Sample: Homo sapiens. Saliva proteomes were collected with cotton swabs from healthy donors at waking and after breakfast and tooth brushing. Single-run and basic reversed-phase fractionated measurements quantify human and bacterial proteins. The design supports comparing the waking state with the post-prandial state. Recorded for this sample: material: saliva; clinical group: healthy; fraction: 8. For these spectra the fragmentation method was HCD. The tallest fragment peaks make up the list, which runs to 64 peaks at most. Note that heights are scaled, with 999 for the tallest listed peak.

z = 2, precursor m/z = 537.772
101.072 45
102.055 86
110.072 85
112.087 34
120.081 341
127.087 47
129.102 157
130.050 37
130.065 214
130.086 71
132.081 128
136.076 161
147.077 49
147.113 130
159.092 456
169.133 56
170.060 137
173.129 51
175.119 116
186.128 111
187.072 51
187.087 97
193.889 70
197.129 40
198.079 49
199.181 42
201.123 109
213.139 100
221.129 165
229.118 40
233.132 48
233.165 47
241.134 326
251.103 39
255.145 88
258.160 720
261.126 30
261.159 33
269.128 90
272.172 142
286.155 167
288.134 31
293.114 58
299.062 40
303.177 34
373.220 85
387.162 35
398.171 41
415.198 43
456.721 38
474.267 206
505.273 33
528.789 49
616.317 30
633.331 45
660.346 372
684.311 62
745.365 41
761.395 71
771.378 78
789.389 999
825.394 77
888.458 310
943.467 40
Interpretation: WVEWTTPR
Confidence: 99%
Modifications: none | Monoisotopic mass: 1073.5294 Da | Bond coverage: 7 of 7 | From protein: Interleukin-6 receptor subunit beta (IL6ST, P40189) | Organism: Homo sapiens | Observed mass: 1073.529 Da | Residues whose order the peaks leave open: none
What each peak is:
102.06: immonium E
112.09: immonium R-NH3
159.09: immonium W
175.12: y1
201.12: internal-VE-CO
229.12: internal-VE
255.15: y2-NH3
258.16: a2
272.17: y2
286.16: b2
288.13: internal-WT
373.22: y3
415.20: b3
474.27: y4
660.35: y5
684.31: b5-H2O
771.38: y6-H2O
789.39: y6
888.46: y7